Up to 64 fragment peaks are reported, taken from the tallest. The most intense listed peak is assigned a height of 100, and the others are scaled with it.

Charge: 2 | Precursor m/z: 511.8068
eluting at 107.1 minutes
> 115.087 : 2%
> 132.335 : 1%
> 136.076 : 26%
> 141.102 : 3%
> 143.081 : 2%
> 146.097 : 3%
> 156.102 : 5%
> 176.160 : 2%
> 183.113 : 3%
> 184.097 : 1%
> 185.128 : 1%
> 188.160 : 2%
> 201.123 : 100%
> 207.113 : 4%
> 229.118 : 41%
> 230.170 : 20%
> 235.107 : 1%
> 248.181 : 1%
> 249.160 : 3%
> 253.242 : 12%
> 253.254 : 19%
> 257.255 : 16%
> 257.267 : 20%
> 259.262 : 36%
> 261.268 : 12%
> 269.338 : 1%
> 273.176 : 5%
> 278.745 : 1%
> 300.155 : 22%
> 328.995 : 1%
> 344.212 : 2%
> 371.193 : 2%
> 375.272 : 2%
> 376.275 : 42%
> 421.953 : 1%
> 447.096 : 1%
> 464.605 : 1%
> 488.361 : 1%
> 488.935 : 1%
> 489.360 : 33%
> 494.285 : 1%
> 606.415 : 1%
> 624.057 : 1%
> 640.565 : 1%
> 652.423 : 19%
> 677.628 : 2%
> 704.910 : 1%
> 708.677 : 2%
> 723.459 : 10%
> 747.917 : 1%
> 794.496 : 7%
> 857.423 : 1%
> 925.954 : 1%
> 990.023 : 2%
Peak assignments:
y1 +K(+229.16) 376.275
y2 +I 489.360
y3 +Y 652.423
y4 +A 723.459
y5 +A 794.496
b2 +DI 229.118
b3 +A 300.155
b4 +A 371.193
a2 201.123
internal AA-CO 115.087
internal AA 143.081
internal IA 185.128
internal AY-CO 207.113
internal AY 235.107
immonium Y 136.076
intact tag 230.170
Call: DIAAYIK(+229.16) (prob. 98%)
Mods: a TMT 6/10/11-plex tag on K7
Calculated monoisotopic mass: 1021.6011 Da
Precursor error: -2.0 ppm
Share of listed intensity explained: 66%
Bond coverage: 5 of 6
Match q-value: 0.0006
Order not fixed by the main ion series: D1-I2

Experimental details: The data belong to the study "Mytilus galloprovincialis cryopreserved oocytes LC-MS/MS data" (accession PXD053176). Sample source (organism): Mytilus galloprovincialis. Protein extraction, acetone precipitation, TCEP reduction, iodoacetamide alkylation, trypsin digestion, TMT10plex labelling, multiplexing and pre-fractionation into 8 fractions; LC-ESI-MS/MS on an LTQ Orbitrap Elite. Digestion of the proteins employed trypsin. These spectra were measured on LTQ Orbitrap Elite.